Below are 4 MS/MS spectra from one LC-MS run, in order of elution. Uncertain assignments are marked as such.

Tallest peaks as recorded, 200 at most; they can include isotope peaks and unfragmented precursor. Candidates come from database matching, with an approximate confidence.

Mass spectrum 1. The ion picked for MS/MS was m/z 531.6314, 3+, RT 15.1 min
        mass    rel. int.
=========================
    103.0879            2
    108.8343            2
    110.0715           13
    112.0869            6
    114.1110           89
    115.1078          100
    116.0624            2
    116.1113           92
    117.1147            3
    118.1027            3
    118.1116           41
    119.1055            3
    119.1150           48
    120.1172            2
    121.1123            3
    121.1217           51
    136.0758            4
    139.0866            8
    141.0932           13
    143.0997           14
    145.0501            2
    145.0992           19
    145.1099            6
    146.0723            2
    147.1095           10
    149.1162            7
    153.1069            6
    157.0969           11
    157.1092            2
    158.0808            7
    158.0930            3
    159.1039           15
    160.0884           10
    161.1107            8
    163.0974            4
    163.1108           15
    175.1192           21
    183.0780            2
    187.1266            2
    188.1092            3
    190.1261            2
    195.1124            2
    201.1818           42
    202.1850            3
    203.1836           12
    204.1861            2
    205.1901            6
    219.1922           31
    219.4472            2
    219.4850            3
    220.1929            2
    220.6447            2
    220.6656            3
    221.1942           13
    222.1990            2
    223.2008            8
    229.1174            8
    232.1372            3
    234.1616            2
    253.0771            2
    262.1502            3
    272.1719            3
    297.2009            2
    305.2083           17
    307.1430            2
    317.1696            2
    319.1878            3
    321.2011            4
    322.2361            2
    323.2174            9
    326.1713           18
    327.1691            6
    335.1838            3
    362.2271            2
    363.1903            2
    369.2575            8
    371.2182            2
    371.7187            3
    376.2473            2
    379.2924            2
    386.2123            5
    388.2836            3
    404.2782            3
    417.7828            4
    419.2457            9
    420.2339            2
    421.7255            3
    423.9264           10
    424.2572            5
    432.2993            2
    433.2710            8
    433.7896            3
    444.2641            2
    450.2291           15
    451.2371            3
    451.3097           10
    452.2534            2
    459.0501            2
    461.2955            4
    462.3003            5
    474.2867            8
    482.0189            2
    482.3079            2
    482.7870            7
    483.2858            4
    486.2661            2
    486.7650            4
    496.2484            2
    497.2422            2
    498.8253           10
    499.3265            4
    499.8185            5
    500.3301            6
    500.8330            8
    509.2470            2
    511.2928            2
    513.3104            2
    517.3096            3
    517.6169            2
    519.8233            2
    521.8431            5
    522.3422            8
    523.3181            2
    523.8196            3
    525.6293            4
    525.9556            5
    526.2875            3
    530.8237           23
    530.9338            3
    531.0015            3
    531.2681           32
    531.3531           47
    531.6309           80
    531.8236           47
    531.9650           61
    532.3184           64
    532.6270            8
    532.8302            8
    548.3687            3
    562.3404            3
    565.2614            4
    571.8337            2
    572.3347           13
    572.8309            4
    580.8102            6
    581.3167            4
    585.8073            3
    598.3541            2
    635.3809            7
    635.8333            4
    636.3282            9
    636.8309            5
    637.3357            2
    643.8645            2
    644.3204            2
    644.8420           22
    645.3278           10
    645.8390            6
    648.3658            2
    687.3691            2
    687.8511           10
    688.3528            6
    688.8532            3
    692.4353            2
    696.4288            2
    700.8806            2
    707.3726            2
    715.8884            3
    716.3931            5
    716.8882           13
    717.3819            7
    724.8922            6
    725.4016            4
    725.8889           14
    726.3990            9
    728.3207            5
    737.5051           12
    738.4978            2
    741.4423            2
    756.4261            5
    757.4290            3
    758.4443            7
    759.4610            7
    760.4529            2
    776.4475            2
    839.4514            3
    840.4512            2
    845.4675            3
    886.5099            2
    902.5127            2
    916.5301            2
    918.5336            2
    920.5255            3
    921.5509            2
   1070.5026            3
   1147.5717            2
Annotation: 175.1192: y1 +R, 262.1502: y2 +S, 450.2291: y4 +ST, 565.2614: y5 +D, 728.3207: y6 +Y, 580.8102: y7^2+ +K(+304.21), 433.2710: b1 +(+304.21)-Q, 572.3347: b4^2+ +K(+304.21)YD, 157.1092: y1-H2O, 158.0930: y1-NH3, 700.8806: b7-H2O^2+, 525.6293: p-H2O^3+, 525.9556: p-NH3^3+, 531.6309: p^3+, 112.0869: Imm-R-NH3, 136.0758: Imm-Y, 114.1110: reporter ion, 115.1078: reporter ion, 116.1113: reporter ion, 117.1147: reporter ion, 118.1027: reporter ion, 118.1116: reporter ion, 119.1055: reporter ion, 119.1150: reporter ion, 120.1172: reporter ion, 121.1123: reporter ion, 121.1217: reporter ion, 526.2875: p-NH3^3+ iso1, 531.9650: p^3+ iso1, 572.8309: b4^2+ iso1, 581.3167: y7^2+ iso1
ID: (+304.21)-QK(+304.21)YDSTSR
Assignment confidence: highly likely
Lower-ranked matches: none in contention
Share of listed intensity explained: 39%; Protein match: Putative GRAM domain-containing protein 4-like (C7M84_015763, A0A3R7MNL9); Organism: Penaeus vannamei

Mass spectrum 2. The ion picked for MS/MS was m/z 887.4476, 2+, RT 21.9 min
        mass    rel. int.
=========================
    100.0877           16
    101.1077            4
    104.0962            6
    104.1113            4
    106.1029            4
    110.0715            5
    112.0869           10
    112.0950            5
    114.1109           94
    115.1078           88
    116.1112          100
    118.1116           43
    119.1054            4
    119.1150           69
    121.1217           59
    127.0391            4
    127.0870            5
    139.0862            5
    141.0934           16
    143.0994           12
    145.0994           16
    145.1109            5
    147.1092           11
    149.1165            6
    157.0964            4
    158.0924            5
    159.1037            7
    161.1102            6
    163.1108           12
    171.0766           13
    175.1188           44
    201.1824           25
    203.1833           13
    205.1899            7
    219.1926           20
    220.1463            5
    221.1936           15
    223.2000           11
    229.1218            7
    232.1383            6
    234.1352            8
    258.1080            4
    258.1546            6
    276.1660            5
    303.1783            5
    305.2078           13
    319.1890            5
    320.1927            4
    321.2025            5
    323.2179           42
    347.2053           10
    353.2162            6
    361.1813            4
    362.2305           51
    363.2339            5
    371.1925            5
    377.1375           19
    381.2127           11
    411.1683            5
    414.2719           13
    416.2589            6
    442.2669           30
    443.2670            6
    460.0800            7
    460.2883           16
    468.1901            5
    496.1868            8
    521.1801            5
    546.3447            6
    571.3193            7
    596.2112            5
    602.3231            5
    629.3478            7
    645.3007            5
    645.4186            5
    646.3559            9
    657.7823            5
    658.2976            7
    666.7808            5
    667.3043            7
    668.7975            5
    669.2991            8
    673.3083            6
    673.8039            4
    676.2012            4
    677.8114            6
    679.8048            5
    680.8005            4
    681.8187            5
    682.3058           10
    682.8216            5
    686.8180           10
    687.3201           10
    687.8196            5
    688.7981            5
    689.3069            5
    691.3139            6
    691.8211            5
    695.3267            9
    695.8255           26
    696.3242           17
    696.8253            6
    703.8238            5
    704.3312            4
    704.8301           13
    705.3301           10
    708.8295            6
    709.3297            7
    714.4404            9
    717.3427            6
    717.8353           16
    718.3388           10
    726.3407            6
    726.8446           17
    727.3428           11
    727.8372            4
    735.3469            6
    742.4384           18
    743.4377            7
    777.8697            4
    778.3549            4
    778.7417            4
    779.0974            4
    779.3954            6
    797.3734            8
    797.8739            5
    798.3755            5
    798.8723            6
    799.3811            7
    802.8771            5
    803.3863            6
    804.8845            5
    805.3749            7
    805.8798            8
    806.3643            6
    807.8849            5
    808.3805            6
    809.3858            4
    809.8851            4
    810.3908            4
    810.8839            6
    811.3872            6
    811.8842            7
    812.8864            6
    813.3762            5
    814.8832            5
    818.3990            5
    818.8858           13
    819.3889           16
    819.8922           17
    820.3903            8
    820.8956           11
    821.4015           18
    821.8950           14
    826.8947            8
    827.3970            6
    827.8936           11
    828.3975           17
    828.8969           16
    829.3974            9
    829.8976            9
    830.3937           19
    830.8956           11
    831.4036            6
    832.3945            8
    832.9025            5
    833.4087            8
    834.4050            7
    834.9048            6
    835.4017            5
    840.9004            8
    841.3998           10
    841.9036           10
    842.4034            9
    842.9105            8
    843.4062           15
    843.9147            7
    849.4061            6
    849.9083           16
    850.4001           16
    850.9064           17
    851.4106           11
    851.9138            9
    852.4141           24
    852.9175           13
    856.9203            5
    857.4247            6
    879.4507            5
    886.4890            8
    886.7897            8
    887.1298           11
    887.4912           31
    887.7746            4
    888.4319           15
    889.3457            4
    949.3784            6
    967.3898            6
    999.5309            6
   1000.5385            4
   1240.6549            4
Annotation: none made
ID: no confident match

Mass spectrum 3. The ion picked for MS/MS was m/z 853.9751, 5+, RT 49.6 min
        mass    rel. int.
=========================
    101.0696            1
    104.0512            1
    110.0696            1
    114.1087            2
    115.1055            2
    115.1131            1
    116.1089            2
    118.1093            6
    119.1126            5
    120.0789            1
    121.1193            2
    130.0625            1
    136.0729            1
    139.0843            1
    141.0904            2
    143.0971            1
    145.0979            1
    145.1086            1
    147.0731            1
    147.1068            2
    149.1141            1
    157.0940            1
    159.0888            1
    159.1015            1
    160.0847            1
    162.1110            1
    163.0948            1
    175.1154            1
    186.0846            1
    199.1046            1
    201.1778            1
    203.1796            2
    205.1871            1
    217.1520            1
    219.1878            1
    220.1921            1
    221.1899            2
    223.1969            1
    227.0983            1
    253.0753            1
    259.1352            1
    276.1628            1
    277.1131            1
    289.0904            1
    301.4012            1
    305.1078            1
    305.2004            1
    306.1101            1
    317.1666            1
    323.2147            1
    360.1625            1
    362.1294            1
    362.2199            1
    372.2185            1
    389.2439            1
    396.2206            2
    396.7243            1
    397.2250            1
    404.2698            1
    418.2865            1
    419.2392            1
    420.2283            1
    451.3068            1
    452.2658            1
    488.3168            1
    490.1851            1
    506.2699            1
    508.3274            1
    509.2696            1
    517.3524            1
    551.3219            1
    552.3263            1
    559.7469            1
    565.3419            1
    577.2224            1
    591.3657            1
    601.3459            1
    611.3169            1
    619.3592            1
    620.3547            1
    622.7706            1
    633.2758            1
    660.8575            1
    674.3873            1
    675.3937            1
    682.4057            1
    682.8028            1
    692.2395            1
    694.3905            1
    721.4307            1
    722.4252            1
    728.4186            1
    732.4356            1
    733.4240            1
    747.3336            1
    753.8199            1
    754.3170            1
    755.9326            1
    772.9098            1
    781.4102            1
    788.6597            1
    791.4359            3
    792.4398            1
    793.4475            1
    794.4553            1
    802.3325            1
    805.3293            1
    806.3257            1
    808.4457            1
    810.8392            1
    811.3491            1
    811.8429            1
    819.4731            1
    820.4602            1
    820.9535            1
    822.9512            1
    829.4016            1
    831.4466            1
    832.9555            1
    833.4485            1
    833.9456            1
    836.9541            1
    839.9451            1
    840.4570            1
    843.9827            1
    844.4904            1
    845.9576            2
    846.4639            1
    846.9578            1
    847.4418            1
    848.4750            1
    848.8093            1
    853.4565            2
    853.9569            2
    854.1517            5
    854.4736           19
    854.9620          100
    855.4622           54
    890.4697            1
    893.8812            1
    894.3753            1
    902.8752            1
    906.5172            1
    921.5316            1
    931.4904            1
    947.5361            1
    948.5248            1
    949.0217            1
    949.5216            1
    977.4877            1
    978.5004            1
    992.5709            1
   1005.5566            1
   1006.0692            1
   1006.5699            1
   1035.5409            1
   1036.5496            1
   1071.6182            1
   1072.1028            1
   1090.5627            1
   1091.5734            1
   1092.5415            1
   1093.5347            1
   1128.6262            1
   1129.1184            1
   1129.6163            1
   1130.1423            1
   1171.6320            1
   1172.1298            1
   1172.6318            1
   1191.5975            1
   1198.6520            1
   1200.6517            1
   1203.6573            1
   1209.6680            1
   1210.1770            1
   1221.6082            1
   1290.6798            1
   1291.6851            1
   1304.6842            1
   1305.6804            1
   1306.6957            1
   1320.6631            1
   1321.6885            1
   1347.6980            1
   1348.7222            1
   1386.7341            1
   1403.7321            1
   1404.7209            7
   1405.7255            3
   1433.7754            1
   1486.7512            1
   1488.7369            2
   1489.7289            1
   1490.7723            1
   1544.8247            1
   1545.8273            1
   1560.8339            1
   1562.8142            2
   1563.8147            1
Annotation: none made
ID: no peptide assigned

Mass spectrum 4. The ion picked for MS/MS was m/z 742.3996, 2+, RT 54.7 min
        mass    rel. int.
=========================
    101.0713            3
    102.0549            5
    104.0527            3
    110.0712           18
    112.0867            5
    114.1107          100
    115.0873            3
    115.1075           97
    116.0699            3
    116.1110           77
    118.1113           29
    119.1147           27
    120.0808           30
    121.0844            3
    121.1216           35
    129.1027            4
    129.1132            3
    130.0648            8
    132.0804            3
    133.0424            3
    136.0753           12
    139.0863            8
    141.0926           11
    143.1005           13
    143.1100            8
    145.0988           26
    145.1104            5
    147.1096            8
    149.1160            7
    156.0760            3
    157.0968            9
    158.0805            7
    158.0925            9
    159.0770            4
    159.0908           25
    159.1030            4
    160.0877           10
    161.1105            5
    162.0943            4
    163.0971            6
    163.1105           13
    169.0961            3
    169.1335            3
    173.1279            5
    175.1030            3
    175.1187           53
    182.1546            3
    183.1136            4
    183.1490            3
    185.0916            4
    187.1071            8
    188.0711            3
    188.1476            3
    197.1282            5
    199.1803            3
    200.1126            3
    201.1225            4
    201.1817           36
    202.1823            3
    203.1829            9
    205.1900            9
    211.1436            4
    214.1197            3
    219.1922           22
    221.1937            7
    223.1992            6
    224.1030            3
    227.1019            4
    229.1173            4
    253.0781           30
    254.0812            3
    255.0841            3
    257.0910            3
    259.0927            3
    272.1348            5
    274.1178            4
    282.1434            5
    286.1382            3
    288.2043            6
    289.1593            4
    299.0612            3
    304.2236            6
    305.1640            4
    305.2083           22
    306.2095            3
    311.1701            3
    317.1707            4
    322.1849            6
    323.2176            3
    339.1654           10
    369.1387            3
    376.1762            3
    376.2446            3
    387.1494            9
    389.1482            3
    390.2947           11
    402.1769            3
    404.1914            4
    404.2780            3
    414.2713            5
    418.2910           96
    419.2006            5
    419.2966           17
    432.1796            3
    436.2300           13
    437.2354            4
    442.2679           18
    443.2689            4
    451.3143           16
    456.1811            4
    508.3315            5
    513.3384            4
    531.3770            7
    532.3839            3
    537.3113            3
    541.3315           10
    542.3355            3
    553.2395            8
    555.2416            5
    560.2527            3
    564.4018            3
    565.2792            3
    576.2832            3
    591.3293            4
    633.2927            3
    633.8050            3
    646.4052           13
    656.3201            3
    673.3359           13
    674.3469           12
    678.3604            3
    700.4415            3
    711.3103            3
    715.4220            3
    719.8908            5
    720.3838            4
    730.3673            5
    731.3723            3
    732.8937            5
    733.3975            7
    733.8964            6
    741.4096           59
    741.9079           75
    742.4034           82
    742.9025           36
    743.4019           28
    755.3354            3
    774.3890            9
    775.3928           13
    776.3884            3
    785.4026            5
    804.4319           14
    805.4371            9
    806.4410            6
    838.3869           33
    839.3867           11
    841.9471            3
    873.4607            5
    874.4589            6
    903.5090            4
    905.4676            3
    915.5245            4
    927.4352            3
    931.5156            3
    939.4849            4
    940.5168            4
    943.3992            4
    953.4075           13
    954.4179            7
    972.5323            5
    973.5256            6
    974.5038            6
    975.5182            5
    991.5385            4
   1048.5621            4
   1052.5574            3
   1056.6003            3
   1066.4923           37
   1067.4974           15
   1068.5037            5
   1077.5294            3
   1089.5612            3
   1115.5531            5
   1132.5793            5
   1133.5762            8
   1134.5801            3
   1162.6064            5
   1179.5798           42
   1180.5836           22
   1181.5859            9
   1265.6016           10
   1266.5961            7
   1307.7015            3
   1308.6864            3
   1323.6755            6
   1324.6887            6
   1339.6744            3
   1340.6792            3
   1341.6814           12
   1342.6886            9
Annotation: 175.1187: y1 +R, 322.1849: y2 +F, 436.2300: y3 +N, 565.2792: y4 +E, 678.3604: y5 +L, 838.3869: y6 +C(+57.02), 953.4075: y7 +D, 1066.4923: y8 +L, 418.2910: b1 +(+304.21)-I, 531.3770: b2 +L, 646.4052: b3 +D, 1048.5621: b6 +C(+57.02)LE, 1162.6064: b7 +N, 158.0925: y1-NH3, 305.1640: y2-NH3, 419.2006: y3-NH3, 390.2947: a1, 733.3975: p-H2O^2+, 389.1482: int(LDC(+57.02)), 102.0549: Imm-E, 112.0867: Imm-R-NH3, 129.1132: Imm-R, 133.0424: Imm-C(cam), 114.1107: reporter ion, 115.1075: reporter ion, 116.1110: reporter ion, 118.1113: reporter ion, 119.1147: reporter ion, 121.1216: reporter ion, 419.2966: b1 iso1, 437.2354: y3 iso1, 532.3839: b2 iso1, 733.8964: p-H2O^2+ iso1, 839.3867: y6 iso1, 954.4179: y7 iso1, 1067.4974: y8 iso1, 1068.5037: y8 iso2
ID: (+304.21)-ILDC(+57.02)LENFR
Assignment confidence: more likely than not
Lower-ranked matches: none in contention

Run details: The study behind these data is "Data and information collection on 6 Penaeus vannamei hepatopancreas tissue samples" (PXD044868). The sample was prepared from Penaeus vannamei. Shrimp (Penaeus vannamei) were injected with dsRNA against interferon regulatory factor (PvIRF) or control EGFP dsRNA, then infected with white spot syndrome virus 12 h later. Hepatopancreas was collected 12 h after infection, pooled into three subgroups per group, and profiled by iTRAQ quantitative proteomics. Recorded for this sample: material: hepatopancreas; treatment: white spot syndrome virus infection; time: 12 h post infection. Peptides were produced with trypsin as the protease. For these measurements the instrument was Q Exactive HF.